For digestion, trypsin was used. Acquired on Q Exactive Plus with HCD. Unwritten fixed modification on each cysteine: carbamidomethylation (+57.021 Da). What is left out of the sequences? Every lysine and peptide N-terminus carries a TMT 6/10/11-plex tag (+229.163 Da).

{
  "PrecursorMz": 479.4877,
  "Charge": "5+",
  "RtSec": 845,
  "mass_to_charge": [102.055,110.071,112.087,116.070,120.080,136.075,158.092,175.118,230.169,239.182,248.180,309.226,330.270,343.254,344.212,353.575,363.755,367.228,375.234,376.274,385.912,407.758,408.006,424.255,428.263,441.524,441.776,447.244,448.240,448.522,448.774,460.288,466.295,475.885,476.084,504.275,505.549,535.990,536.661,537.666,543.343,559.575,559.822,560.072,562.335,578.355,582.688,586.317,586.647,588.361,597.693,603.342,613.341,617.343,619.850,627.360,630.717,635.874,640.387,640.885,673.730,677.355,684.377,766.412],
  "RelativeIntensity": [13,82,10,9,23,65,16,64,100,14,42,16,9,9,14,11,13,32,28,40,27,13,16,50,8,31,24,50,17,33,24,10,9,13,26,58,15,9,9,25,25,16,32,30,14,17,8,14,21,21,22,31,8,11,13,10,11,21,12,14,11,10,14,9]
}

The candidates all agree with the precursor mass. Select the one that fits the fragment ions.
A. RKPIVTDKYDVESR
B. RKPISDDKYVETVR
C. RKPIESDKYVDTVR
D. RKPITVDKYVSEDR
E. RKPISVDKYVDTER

B
Totals of matched b and y ions: 1 for A, 15 for B, 3 for C, 2 for D and 2 for E.

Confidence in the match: 0.99
Assigned peaks: 102.06 is imm E | 112.09 is imm R-NH3 | 136.08 is imm Y | 158.09 is y1-NH3 | 175.12 is y1 | 230.17 is whole tag | 363.76 is b2-NH3²⁺ | 375.23 is y3 | 385.91 is b6³⁺ | 424.26 is b7³⁺ | 475.89 is p-H2O⁵⁺ | 476.08 is p-NH3⁵⁺ | 504.28 is y4 | 543.34 is b8³⁺ | 562.34 is y7²⁺ | 586.32 is y5-NH3 | 597.69 is b9³⁺ | 603.34 is y5 | 619.85 is y8²⁺ | 627.36 is b7-NH3²⁺ | 630.72 is b10³⁺ | 635.87 is b7²⁺ | 673.73 is b11³⁺ | 677.36 is y9²⁺ | 766.41 is y6